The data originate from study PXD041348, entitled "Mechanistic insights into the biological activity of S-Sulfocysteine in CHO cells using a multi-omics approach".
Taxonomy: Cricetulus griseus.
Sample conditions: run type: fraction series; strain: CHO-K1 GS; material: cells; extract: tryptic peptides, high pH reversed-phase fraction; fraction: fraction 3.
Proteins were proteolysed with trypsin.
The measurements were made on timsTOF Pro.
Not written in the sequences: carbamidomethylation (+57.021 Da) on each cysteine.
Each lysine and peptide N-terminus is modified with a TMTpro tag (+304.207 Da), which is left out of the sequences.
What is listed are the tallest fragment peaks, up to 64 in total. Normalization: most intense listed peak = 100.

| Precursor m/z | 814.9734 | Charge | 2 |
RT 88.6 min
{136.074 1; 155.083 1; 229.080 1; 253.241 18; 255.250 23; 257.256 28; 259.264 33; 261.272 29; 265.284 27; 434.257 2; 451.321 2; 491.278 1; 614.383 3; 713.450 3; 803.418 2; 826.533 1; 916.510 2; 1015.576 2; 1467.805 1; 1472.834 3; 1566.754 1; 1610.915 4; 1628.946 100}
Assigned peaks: 136.074 [immonium Y], 434.257 [b1], 451.321 [y1], 491.278 [b2], 614.383 [y2], 713.450 [y3], 803.418 [b5], 826.533 [y4], 916.510 [b6], 1015.576 [b7], 1628.946 [parent]
Likeliest peptide: EGPQSIVYK (confidence 0.90)
PTMs: only the fixed ones
Molecular formula: C62[13C]14H123N13[15N]4O21
Calculated monoisotopic mass: 1627.9431 Da
Precursor mass error: -6.6 ppm
Matched intensity: 41%
Bond coverage: 6 of 8
Order not fixed by the main ion series: P3-S5